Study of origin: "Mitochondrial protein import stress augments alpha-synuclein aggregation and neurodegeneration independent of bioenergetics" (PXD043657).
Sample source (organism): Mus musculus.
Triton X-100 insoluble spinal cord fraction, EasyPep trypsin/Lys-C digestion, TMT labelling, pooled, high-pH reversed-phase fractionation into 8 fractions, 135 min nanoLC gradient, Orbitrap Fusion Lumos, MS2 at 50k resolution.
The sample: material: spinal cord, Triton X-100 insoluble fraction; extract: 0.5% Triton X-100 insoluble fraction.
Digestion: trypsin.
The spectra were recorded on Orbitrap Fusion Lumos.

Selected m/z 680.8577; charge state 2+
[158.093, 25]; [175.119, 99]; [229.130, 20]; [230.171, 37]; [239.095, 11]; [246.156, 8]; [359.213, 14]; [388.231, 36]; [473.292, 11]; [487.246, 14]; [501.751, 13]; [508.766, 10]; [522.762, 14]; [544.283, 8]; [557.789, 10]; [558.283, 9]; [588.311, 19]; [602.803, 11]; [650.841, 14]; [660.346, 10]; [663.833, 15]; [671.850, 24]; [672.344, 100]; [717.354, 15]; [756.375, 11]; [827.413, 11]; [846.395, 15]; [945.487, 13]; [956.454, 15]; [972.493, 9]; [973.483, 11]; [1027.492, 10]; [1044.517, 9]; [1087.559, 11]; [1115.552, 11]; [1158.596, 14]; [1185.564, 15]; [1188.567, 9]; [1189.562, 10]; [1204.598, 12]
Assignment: (tmt)-Q(deam)REEAEAAAR (confident, 99%)
Modifications: a TMT 6/10/11-plex tag on the N-terminus and deamidation on Q1
Molecular formula: C52[13C]4H94N17[15N]O21
Theoretical neutral mass: 1359.6945 Da
Share of listed intensity explained: 77%
Bond coverage: 8 of 9
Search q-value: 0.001
Protein match: Neurofilament heavy polypeptide (Nefh, P19246)
Location: 189-198
Species: Mus musculus
Ion assignments:
mz,ion
158.093,y1-17
175.119,y1
229.130,y2-17
230.171,cleaved tag
246.156,y2
359.213,b1
388.231,y4
487.246,b6^2
501.751,y9^2
522.762,b7^2
558.283,b8^2
588.311,y6
671.850,parent-18^2
672.344,parent-17^2
717.354,y7
756.375,b4-17
827.413,b5-17
846.395,y8
945.487,a6
956.454,b6-17
973.483,b6
1027.492,b7-17
1044.517,b7
1087.559,a8
1115.552,b8